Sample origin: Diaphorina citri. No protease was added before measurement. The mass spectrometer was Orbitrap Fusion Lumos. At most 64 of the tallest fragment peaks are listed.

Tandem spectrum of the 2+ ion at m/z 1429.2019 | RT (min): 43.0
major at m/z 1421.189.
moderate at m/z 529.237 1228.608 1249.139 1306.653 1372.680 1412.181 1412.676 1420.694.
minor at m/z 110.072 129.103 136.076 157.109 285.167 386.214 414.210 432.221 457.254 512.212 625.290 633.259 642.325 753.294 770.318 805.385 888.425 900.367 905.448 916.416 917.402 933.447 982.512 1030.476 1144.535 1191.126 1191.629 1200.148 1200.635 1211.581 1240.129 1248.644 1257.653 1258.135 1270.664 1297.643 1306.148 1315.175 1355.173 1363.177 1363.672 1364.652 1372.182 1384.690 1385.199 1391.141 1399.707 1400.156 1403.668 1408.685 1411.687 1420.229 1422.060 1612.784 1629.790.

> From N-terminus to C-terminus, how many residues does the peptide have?
Residue count: 24.

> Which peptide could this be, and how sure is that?
#1 RQEDIYQPNSAVLDVVIFHRDDNN 0.99

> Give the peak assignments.
110.072,H immonium
136.076,Y immonium
285.167,b2
386.214,a3
414.210,b3
512.212,b4-17
529.237,b4
625.290,b5-17
633.259,y5
642.325,b5
753.294,y6-17
770.318,y6
805.385,b6
900.367,y7-17
905.448,a7
916.416,b7-17
933.447,b7
1144.535,b9
1191.126,b20^2+
1191.629,b20^2+ 13C
1211.581,y10-17
1228.608,y10
1240.129,b21-17^2+
1248.644,b21^2+
1249.139,b21^2+ 13C
1297.643,b22-17^2+
1306.148,b22^2+
1306.653,b22^2+ 13C
1363.177,b23^2+
1363.672,b23^2+ 13C
1420.694,prec-17^2+
1421.189,prec-17^2+ 13C
1612.784,b14-17
1629.790,b14

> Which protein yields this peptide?
Allergen Cr-PI (LOC103514781, A0A1S4EI64), residues 991 to 1014.

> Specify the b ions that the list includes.
b2, b3, b4, b5, b6, b7, b9, b14, b20, b21, b22 and b23.

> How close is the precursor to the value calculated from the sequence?
Calc. m/z 1429.1968, error +3.6 ppm.